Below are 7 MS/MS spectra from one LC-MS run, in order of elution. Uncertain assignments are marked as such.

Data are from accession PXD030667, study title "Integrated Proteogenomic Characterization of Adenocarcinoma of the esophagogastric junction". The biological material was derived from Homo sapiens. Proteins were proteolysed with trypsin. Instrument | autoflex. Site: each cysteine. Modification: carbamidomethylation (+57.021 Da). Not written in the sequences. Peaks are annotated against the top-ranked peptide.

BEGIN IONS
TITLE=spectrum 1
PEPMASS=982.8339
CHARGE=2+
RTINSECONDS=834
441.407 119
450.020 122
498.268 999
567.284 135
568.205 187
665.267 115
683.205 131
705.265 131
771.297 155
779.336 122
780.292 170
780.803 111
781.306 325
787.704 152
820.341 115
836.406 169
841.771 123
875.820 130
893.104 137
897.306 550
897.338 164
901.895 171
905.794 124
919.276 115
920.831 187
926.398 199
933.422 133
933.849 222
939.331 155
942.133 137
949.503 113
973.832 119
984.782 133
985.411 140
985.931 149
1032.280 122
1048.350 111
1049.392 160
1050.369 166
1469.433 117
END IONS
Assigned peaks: 498.268 y_4, 567.284 y_5-H3PO4, 568.205 b_5, 665.267 y_5, 780.292 y_6, 905.794 y_15-NH3^2, 926.398 y_8-H3PO4, 933.849 precursor-H3PO4^2, 973.832 precursor-H2O^2
Proposed peptide: HADEDDEEEDDS[Phospho]PPER
How sure: 0.90
Molecular formula: C73H106N21O41P
Precursor mass error: -3.1 ppm
Matched intensity: 32%
Backbone bonds with an ion: 4 of 15
Species: Homo sapiens

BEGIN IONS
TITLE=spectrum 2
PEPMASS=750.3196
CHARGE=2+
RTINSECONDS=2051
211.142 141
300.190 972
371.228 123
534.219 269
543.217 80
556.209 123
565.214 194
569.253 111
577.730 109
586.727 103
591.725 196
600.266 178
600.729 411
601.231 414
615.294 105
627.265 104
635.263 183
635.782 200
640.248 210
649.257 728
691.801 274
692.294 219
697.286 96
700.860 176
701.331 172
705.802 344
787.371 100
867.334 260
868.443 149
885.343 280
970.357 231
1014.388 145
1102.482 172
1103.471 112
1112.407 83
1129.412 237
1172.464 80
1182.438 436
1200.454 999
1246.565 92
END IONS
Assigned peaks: 211.142 internal PI, 300.190 y_3, 371.228 y_4, 556.209 b_10-H2O^2, 565.214 b_10^2, 569.253 internal PGVEDA, 591.725 b_11-H2O^2, 600.266 b_12-H3PO4^2, 600.729 b_11^2, 601.231 b_11^2 isotope, 615.294 y_6, 640.248 b_12-H2O^2, 649.257 b_12^2, 701.331 precursor-H3PO4^2, 705.802 b_13^2, 787.371 b_8-H3PO4, 867.334 b_8-H2O, 868.443 y_9, 885.343 b_8, 1014.388 b_9, 1102.482 b_11-H3PO4, 1129.412 b_10, 1172.464 a_11, 1182.438 b_11-H2O, 1200.454 b_11
Proposed peptide: ETPHS[Phospho]PGVEDAPIA
How sure: 0.65
Other candidates: ET[Phospho]PHSPGVEDAPIA (0.35)
The peaks do not settle the modification site.
Species: Homo sapiens

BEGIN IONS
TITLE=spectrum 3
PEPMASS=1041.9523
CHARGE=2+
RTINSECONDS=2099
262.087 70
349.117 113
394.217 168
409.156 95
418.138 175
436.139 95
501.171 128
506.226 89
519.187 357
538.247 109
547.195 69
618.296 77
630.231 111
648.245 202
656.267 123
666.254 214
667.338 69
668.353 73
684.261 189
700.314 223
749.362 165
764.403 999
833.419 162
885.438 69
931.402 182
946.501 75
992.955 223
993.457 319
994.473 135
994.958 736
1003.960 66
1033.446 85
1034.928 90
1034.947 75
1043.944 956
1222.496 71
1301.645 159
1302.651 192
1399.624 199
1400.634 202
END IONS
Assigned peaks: 262.087 b_2, 349.117 b_3, 418.138 b_4-H2O, 519.187 b_5-H2O, 618.296 internal PPSHQA, 656.267 a_6, 666.254 b_6-H2O, 684.261 b_6, 700.314 y_12^2, 764.403 y_7, 833.419 y_8-H3PO4, 931.402 y_8, 946.501 y_9-H3PO4, 992.955 precursor-H3PO4^2, 993.457 precursor-H3PO4^2 isotope, 1301.645 y_12-H3PO4, 1302.651 y_12-H3PO4 isotope, 1399.624 y_12, 1400.634 y_12 isotope
Proposed peptide: TCSSTFPEELS[Phospho]PPSHQAK
How sure: 0.90
Molecular formula: C85H132N23O34PS
Precursor mass error: +6.5 ppm
Matched intensity: 54%
Backbone bonds with an ion: 5 of 17
Species: Homo sapiens

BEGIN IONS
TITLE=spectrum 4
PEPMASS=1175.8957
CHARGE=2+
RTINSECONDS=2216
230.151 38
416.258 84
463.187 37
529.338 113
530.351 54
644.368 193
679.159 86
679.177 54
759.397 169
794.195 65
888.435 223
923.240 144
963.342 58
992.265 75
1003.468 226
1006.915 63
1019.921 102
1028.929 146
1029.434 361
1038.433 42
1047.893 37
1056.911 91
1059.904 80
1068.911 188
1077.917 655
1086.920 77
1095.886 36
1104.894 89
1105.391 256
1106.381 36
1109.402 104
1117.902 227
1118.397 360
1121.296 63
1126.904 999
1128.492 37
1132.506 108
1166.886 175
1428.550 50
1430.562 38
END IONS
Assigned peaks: 230.151 b_2, 416.258 y_3, 529.338 y_4, 644.368 y_5, 679.177 b_5, 759.397 y_6, 794.195 b_6, 888.435 y_7, 923.240 b_7, 992.265 b_8-H3PO4, 1003.468 y_8, 1121.296 b_9-H3PO4, 1126.904 precursor-H3PO4^2, 1132.506 y_9, 1166.886 precursor-H2O^2, 1428.550 y_11
Proposed peptide: KTS[Phospho]S[Phospho]DDES[Phospho]EEDEDDLLQR
How sure: 0.75
Other candidates: KT[Phospho]S[Phospho]SDDES[Phospho]EEDEDDLLQR (0.10); KT[Phospho]SS[Phospho]DDES[Phospho]EEDEDDLLQR (0.10)
The peaks do not settle the modification site.
Species: Homo sapiens

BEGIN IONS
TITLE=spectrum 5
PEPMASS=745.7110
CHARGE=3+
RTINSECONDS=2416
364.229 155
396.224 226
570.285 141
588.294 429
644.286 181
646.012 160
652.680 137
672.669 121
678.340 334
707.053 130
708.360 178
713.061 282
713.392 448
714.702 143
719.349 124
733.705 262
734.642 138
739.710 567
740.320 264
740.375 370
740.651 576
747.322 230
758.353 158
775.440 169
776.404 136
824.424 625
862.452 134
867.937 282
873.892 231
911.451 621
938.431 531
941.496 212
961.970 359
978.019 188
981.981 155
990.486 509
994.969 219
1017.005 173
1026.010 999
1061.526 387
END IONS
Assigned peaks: 396.224 b_5-H2O, 570.285 b_7-H2O, 588.294 b_7, 713.061 precursor-H3PO4^3, 713.392 precursor-H3PO4^3 isotope, 719.349 y_13^2, 739.710 precursor-H2O^3, 775.440 y_15-H3PO4^2, 824.424 y_15^2, 862.452 y_17-H3PO4^2, 867.937 y_16^2, 911.451 y_17^2, 941.496 y_19-H3PO4^2, 961.970 y_18^2, 981.981 y_19-NH3^2, 990.486 y_19^2, 1017.005 y_20-H2O^2, 1026.010 y_20^2, 1061.526 y_21^2
Proposed peptide: LAAGTSSPIRPVSS[Phospho]PVLSSSNK
How sure: 0.50
Other candidates: LAAGTSSPIRPVS[Phospho]SPVLSSSNK (0.15); LAAGTSSPIRPVSSPVLS[Phospho]SSNK (0.10); LAAGTSSPIRPVSSPVLSS[Phospho]SNK (0.05); something unlisted (0.20)
The peaks do not settle the modification site.
Species: Homo sapiens

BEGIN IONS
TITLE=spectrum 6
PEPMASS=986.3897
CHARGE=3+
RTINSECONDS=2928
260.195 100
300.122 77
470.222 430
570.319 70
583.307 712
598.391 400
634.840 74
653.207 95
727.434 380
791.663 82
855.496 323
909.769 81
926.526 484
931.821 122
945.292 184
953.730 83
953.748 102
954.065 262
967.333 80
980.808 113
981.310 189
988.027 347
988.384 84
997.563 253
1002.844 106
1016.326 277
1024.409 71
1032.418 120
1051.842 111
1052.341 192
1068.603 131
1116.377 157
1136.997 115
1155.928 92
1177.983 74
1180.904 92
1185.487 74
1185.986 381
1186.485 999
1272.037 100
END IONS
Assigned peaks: 260.195 y_2, 570.319 y_11^2, 598.391 y_5, 634.840 y_12^2, 727.434 y_6, 855.496 y_7, 909.769 b_14^2, 926.526 y_8, 931.821 b_16-H3PO4^2, 945.292 b_15^2, 953.730 precursor-H3PO4^3, 954.065 precursor-H3PO4^3 isotope, 967.333 b_17-H3PO4^2, 980.808 b_16^2, 981.310 b_16^2 isotope, 997.563 y_9, 1002.844 b_18-H3PO4^2, 1016.326 b_17^2, 1024.409 b_8, 1051.842 b_18^2, 1052.341 b_18^2 isotope, 1068.603 y_10
Proposed peptide: DIRS[Phospho]DVEES[Phospho]DS[Phospho]SEEAAAAQEPLQLK
How sure: 0.25
Other candidates: DIRS[Phospho]DVEES[Phospho]DSS[Phospho]EEAAAAQEPLQLK (0.25); DIRS[Phospho]DVEESDS[Phospho]S[Phospho]EEAAAAQEPLQLK (0.20); DIRSDVEES[Phospho]DS[Phospho]S[Phospho]EEAAAAQEPLQLK (0.10); something unlisted (0.20)
The peaks do not settle the modification site.

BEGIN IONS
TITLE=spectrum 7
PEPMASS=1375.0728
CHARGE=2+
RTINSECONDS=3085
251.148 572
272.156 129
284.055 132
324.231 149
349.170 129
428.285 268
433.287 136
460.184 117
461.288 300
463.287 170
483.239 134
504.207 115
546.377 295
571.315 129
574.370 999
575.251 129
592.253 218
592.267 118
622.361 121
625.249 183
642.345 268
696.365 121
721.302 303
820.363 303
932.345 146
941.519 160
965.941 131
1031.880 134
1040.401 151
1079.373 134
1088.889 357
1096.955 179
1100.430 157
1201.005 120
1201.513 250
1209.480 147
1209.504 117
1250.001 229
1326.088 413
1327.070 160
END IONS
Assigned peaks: 251.148 b_2, 349.170 y_3, 461.288 b_4, 546.377 a_5, 574.370 b_5, 592.253 y_5, 721.302 y_6, 820.363 y_7, 965.941 b_17-H3PO4^2, 1079.373 y_18-H2O^2, 1201.005 b_20^2, 1201.513 b_20^2 isotope, 1209.504 y_10, 1250.001 y_21^2, 1326.088 precursor-H3PO4^2
Proposed peptide: HLPLLPAES[Phospho]EEEDEMEVEDQDSK
How sure: 0.90
Molecular formula: C111H174N27O50PS
Precursor mass error: -1.8 ppm
Matched intensity: 53%
Backbone bonds with an ion: 8 of 22
Species: Homo sapiens